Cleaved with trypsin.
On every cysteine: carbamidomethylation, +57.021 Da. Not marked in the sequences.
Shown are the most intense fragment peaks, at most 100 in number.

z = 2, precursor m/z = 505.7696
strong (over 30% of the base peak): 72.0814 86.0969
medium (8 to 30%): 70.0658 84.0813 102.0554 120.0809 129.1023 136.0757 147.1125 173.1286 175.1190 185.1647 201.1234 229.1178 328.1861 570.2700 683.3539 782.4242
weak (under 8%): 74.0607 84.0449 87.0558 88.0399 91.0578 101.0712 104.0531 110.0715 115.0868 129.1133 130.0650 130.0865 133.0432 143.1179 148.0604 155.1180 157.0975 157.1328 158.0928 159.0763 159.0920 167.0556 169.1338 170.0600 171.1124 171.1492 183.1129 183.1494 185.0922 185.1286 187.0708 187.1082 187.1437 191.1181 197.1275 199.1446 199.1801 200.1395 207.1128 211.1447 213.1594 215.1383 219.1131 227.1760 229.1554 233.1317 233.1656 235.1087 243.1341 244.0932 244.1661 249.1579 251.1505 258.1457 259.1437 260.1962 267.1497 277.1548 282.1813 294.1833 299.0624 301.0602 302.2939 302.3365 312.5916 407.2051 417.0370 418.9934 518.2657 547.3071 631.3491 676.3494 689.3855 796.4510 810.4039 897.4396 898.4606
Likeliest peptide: LDVLYMTR [0.99]
Precursor error: -2.0 ppm | Share of listed intensity explained: 50% | Observed mass: 1009.525 Da | Order taken from the database: L1-D2, M6-T7
Assigned peaks: 72.08 V immonium; 74.06 T immonium; 86.10 L/I immonium; 88.04 D immonium; 104.05 M immonium; 129.11 R immonium; 136.08 Y immonium; 158.09 y1-NH3+; 175.12 y1+; 185.16 int VL-CO; 201.12 a2+; 213.16 int VL; 229.12 b2+; 249.16 int LY-CO; 277.15 int LY; 328.19 b3+; 407.21 y3+; 570.27 y4+; 683.35 y5+; 782.42 y6+